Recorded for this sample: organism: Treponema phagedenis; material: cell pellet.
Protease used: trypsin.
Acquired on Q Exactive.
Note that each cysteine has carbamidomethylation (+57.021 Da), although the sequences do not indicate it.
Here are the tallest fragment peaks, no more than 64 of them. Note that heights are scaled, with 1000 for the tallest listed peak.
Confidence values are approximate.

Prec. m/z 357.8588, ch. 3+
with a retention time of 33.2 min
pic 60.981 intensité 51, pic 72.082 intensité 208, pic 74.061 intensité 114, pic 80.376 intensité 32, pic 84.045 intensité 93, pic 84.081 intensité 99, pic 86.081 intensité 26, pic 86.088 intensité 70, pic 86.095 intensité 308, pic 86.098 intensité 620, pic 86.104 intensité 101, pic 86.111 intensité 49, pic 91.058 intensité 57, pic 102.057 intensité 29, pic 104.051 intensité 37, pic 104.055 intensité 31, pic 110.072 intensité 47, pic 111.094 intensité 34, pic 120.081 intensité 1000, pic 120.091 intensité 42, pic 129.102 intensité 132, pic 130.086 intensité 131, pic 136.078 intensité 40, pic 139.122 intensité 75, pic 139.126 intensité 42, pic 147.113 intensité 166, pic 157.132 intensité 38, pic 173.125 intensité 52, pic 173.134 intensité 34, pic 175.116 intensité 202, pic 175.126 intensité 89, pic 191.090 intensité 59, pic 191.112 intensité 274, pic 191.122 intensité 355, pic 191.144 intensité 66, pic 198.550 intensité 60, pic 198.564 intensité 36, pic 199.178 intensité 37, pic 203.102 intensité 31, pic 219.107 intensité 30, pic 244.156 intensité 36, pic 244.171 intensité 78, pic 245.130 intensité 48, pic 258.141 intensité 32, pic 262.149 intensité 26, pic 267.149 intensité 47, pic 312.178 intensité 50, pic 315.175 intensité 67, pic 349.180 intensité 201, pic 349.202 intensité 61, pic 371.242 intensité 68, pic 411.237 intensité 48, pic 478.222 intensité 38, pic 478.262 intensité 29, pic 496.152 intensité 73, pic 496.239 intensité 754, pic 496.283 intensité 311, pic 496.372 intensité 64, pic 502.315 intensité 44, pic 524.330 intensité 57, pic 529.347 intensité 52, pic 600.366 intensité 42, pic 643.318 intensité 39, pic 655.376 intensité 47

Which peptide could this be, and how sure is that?
TTVDMIVHR
Chance of being right: 0.95

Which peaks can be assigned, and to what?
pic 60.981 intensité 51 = ?, pic 72.082 intensité 208 = imm V, pic 74.061 intensité 114 = a(1), pic 80.376 intensité 32 = ?, pic 84.045 intensité 93 = ?, pic 84.081 intensité 99 = ?, pic 86.081 intensité 26 = ?, pic 86.088 intensité 70 = ?, pic 86.095 intensité 308 = ?, pic 86.098 intensité 620 = imm L/I, pic 86.104 intensité 101 = ?, pic 86.111 intensité 49 = ?, pic 91.058 intensité 57 = ?, pic 102.057 intensité 29 = ?, pic 104.051 intensité 37 = imm M, pic 104.055 intensité 31 = ?, pic 110.072 intensité 47 = imm H, pic 111.094 intensité 34 = ?, pic 120.081 intensité 1000 = ?, pic 120.091 intensité 42 = ?, pic 129.102 intensité 132 = ?, pic 130.086 intensité 131 = ?, pic 136.078 intensité 40 = ?, pic 139.122 intensité 75 = ?, pic 139.126 intensité 42 = ?, pic 147.113 intensité 166 = ?, pic 157.132 intensité 38 = ?, pic 173.125 intensité 52 = ?, pic 173.134 intensité 34 = ?, pic 175.116 intensité 202 = y(1), pic 175.126 intensité 89 = ?, pic 191.090 intensité 59 = ?, pic 191.112 intensité 274 = ?, pic 191.122 intensité 355 = ?, pic 191.144 intensité 66 = ?, pic 198.550 intensité 60 = ?, pic 198.564 intensité 36 = ?, pic 199.178 intensité 37 = ?, pic 203.102 intensité 31 = b(2), pic 219.107 intensité 30 = ?, pic 244.156 intensité 36 = ?, pic 244.171 intensité 78 = ?, pic 245.130 intensité 48 = ?, pic 258.141 intensité 32 = ?, pic 262.149 intensité 26 = ?, pic 267.149 intensité 47 = ?, pic 312.178 intensité 50 = y(2), pic 315.175 intensité 67 = ?, pic 349.180 intensité 201 = ?, pic 349.202 intensité 61 = ?, pic 371.242 intensité 68 = ?, pic 411.237 intensité 48 = ?, pic 478.222 intensité 38 = ?, pic 478.262 intensité 29 = ?, pic 496.152 intensité 73 = ?, pic 496.239 intensité 754 = ?, pic 496.283 intensité 311 = ?, pic 496.372 intensité 64 = ?, pic 502.315 intensité 44 = ?, pic 524.330 intensité 57 = y(4), pic 529.347 intensité 52 = ?, pic 600.366 intensité 42 = ?, pic 643.318 intensité 39 = b(6)-H2O, pic 655.376 intensité 47 = y(5)

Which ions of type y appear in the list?
y1, y2, y4 and y5.

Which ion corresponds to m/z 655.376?
m/z 655.376: y(5), the last 5 residues (MIVHR), charge 1+.